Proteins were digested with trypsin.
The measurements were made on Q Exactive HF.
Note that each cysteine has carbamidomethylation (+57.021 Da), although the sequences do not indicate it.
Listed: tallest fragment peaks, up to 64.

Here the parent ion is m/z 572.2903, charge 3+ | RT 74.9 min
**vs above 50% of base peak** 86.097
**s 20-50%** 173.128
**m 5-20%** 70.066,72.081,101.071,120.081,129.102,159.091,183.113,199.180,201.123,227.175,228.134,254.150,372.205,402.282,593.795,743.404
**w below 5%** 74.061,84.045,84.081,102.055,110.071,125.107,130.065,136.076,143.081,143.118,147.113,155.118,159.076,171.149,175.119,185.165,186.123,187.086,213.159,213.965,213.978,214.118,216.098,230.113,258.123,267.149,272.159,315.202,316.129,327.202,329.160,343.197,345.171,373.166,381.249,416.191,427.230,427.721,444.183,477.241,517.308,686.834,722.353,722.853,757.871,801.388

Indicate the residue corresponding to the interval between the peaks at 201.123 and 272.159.
Gap: 71.036 | Match: alanine (A) | Residue mass: 71.037

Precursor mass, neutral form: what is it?
1713.849 Da [(m/z − 1.00728) × 3].

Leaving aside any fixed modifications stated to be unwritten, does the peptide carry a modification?
None.

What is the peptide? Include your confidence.
LSAAWWEQPEDVRK
Confidence: 99%

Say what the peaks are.
immonium P (70.07), immonium V (72.08), y1^2+ (74.06), immonium E-H2O (84.05), immonium K-NH3 (84.08), immonium L/I (86.10), immonium Q (101.07), immonium E (102.06), y1-H2O (129.10), int. AA (143.08), y1 (147.11), int. SA (159.08), immonium W (159.09), a2 (173.13), b2-H2O (183.11), b2 (201.12), int. SAA (230.11), b3-H2O (254.15), int. AW (258.12), b3 (272.16), a4 (315.20), int. WE (316.13), int. AAW (329.16), b4 (343.20), int. WW-CO (345.17), y6^2+ (372.21), int. WW (373.17), y3 (402.28), int. SAAW (416.19), y7-H2O^2+ (427.23), y7-NH3^2+ (427.72), y4 (517.31), y9^2+ (593.80), y10^2+ (686.83), y11^2+ (722.35), y11^2+ iso1 (722.85), y6 (743.40), y12^2+ (757.87), y13^2+ (801.39)